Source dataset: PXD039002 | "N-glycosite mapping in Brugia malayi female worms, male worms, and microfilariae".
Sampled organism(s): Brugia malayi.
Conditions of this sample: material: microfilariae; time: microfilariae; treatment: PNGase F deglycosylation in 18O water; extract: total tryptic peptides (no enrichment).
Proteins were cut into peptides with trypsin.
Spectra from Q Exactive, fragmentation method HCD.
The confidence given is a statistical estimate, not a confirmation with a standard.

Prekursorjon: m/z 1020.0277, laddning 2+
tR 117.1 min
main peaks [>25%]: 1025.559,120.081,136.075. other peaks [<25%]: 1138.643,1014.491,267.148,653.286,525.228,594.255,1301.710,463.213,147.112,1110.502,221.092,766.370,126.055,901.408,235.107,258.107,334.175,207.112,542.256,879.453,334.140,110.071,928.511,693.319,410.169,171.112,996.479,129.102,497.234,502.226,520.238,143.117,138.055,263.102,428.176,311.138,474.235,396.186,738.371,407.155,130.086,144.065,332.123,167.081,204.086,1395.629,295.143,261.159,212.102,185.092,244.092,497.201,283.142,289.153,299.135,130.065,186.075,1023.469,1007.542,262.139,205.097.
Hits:
  YGLADAFYLPPSNEQILK: fairly high, 90%
Chemical formula: C96H143N21O28
Share of listed intensity explained: 68%
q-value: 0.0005
Measured neutral mass: 2038.041 Da
Stretches of unproven order: Y1-G2, A4-D5, A6-F7, P11-L17
Peak annotations: 147.112 -> y1, 928.511 -> y8, 1025.559 -> y9, 1138.643 -> y10, 1301.710 -> y11, 221.092 -> b2, 334.175 -> b3, 520.238 -> b5, 901.408 -> b8, 1014.491 -> b9, 129.102 -> y1-H2O, 130.086 -> y1-NH3, 1007.542 -> y9-H2O, 502.226 -> b5-H2O, 996.479 -> b9-H2O, 143.117 -> int. GL-CO, 167.081 -> int. PS-H2O, 171.112 -> int. GL, 185.092 -> int. PS, 244.092 -> int. NE, 258.107 -> int. EQ, 283.142 -> int. FY-CO, 299.135 -> int. PSN, 311.138 -> int. FY, 334.140 -> int. DAF, 396.186 -> int. PPSN, 428.176 -> int. PSNE, 497.201 -> int. DAFY, 525.228 -> int. PPSNE, 653.286 -> int. PPSNEQ, 120.081 -> immonium F, 136.075 -> immonium Y